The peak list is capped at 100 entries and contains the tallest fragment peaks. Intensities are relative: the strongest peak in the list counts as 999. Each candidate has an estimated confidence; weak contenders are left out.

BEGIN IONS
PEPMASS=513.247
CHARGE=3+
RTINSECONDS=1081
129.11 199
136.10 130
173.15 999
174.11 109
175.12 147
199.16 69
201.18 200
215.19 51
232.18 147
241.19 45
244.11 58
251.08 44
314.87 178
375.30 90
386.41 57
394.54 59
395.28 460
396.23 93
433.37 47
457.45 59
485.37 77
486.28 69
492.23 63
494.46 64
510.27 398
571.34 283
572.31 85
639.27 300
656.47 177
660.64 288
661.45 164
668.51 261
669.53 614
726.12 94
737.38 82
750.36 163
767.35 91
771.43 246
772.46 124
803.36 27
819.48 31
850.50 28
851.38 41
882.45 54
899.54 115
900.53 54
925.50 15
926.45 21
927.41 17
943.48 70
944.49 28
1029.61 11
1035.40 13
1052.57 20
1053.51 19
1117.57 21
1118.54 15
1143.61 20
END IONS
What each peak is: [(136.10, "imm Y"), (173.15, "a(2)"), (175.12, "y(1)"), (201.18, "b(2)"), (215.19, "y(2)-NH3"), (232.18, "y(2)"), (375.30, "y(6)-H2O 2+"), (386.41, "b(7) 2+"), (395.28, "y(3)"), (396.23, "y(3) isotope"), (492.23, "y(4)-H2O"), (510.27, "y(4)"), (639.27, "y(5)"), (656.47, "b(6)"), (669.53, "y(11) 2+"), (726.12, "y(12) 2+"), (750.36, "y(6)-NH3"), (767.35, "y(6)"), (771.43, "b(7)"), (772.46, "b(7) isotope"), (899.54, "b(8)"), (900.53, "b(8) isotope"), (1052.57, "y(9)"), (1143.61, "b(10)")]
Proposed sequence: SLERGLDQEDYGR (confidence 99%)
PTMs: none
Calculated monoisotopic mass: 1536.7168 Da
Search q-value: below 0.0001
Protein match: Tight junction protein 2 (Tjp2, Q9Z0U1)
Species: Mus musculus
Observed mass: 1536.719 Da

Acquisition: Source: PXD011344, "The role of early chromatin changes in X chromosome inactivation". Origin (species): Mus musculus. Conditions of this sample: strain: TX1072 female embryonic stem cell line or derived clone; material: embryonic stem cell nuclear extract; extract: anti-FLAG immunoprecipitation, on-bead digest. The sample was digested using trypsin. Fragment spectra were generated by HCD and measured on Orbitrap Fusion. Expect fragment mass errors of up to 0.5 m/z.